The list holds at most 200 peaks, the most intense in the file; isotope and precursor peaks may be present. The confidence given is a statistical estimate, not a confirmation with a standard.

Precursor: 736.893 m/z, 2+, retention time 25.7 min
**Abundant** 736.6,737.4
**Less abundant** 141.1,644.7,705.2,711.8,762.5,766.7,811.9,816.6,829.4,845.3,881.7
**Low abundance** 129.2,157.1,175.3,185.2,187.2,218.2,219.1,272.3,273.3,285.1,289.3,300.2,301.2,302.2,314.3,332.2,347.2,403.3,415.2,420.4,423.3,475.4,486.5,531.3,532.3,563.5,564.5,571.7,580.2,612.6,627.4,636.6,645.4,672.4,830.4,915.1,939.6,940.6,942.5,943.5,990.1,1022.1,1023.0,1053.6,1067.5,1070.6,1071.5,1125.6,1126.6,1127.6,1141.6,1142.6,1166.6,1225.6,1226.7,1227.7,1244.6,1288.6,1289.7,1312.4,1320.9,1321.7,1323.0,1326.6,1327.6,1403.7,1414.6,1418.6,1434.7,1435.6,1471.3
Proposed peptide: AIM[Oxidation]AQLPQEEKAK (confident)
Modifications: oxidation on M3
Formula: C63H109N17O21S
Calculated mass: 1471.7705 Da
Order taken from the database: A1-I2, P7-E9, E10-K11
Fragment assignments: 129.2 [y1-H2O] | 157.1 [a2] | 185.2 [b2] | 218.2 [y2] | 314.3 [b3-H2O] | 332.2 [b3] | 403.3 [b4] | 415.2 [y7²⁺] | 475.4 [y4] | 531.3 [b5] | 532.3 [b5 iso1] | 627.4 [b6-NH3] | 644.7 [y11²⁺] | 829.4 [y7] | 830.4 [y7 iso1] | 942.5 [y8] | 943.5 [y8 iso1] | 1053.6 [y9-NH3] | 1070.6 [y9] | 1071.5 [y9 iso1] | 1141.6 [y10] | 1142.6 [y10 iso1] | 1227.7 [a11] | 1288.6 [y11] | 1289.7 [y11 iso1] | 1326.6 [b12]

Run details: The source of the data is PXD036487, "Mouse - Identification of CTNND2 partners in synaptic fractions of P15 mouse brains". The sample was obtained from Mus musculus. Recorded for this sample: strain: Swiss; material: brain synaptic membrane fraction; time: postnatal day 15. Cleaved with trypsin. Instrument and fragmentation method: Orbitrap Fusion, HCD. MS2 resolution: low (0.5 m/z tolerance).